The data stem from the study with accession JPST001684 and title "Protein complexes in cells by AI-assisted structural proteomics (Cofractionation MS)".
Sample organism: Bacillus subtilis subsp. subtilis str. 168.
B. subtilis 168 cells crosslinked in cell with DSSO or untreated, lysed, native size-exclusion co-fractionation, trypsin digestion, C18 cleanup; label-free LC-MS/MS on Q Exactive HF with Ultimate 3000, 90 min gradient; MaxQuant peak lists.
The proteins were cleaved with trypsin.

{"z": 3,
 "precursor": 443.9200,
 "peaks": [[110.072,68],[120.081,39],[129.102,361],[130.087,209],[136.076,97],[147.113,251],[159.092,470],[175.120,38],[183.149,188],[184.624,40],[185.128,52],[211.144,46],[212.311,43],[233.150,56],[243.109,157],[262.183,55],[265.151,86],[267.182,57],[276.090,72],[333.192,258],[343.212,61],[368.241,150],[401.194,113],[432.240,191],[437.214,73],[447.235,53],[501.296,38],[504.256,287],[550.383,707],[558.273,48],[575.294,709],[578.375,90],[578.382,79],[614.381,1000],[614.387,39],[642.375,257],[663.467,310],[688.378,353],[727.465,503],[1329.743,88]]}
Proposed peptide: M(ox)RKPIIAGNWK - 99%
PTMs: oxidation on M1 | Formula: C60H100N18O14S | Monoisotopic mass: 1328.7387 Da | Mass error: -0.4 ppm | Matched intensity: 67% | Residues whose order the peaks leave open: M1-K3
Peak annotations:
| m/z | ion |
|---|---|
| 129.10 | y1-H2O |
| 130.09 | y1-NH3 |
| 147.11 | y1 |
| 159.09 | immonium W |
| 183.15 | int PI-CO |
| 185.13 | int IA |
| 211.14 | int PI |
| 243.11 | int AGN |
| 265.15 | b4^2 |
| 333.19 | y2 |
| 368.24 | b3-CH4SO |
| 432.24 | b3 |
| 447.24 | y3 |
| 504.26 | y4 |
| 575.29 | y5 |
| 578.38 | b5-CH4SO |
| 614.38 | a5 |
| 642.38 | b5 |
| 688.38 | y6 |
| 1329.74 | parent |